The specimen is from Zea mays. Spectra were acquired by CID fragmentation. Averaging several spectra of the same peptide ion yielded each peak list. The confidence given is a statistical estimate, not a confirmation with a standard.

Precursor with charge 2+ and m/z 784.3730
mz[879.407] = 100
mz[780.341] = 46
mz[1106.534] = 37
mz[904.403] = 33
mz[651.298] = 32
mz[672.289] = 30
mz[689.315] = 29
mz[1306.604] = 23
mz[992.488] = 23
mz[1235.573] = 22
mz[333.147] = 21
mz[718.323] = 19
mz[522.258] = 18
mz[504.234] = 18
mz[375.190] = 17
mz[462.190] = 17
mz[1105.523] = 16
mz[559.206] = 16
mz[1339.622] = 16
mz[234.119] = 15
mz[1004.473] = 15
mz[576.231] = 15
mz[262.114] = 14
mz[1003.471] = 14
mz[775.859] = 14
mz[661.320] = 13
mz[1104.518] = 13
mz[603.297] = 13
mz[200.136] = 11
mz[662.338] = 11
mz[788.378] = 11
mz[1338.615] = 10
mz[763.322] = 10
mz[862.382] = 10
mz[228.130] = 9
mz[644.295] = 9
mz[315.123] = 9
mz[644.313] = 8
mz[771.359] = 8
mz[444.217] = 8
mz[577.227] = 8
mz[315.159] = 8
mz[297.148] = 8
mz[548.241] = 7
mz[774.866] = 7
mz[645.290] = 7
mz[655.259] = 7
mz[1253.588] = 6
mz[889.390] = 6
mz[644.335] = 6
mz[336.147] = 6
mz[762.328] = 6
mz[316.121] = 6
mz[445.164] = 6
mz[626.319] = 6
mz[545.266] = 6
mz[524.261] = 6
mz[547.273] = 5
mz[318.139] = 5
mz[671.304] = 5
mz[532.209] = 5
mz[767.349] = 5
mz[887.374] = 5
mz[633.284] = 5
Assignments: 375.190 -> y3+ +NNK, 522.258 -> y4+ +F, 651.298 -> y5+ +E, 780.341 -> y6+ +E, 879.407 -> y7+ +V, 992.488 -> y8+ +I, 1106.534 -> y9+ +N, 1235.573 -> y10+ +E, 1306.604 -> y11+ +A, 262.114 -> b2+ +NF, 333.147 -> b3+ +A, 462.190 -> b4+ +E, 576.231 -> b5+ +N, 689.315 -> b6+ +I, 788.378 -> b7+ +V, 633.284 -> y5-H2O+, 762.328 -> y6-H2O+, 763.322 -> y6-NH3+, 862.382 -> y7-NH3+, 645.290 -> y11-NH3++, 718.323 -> y12-H2O++, 316.121 -> b3-NH3+, 445.164 -> b4-NH3+, 559.206 -> b5-NH3+, 671.304 -> b6-H2O+, 672.289 -> b6-NH3+, 771.359 -> b7-NH3+, 234.119 -> a2+, 548.241 -> a5+, 661.320 -> a6+, 200.136 -> internal NI-CO, 228.130 -> internal NI, 315.123 -> internal AEN, 577.227 -> b5+ M+1
Hits: {"NFAENIVEEFNNK": "99%"}
Mods: none | Elemental formula: C69H102N18O24 | Theoretical neutral mass: 1566.7314 Da | Explained intensity: 68% | Backbone bonds with an ion: 9 of 12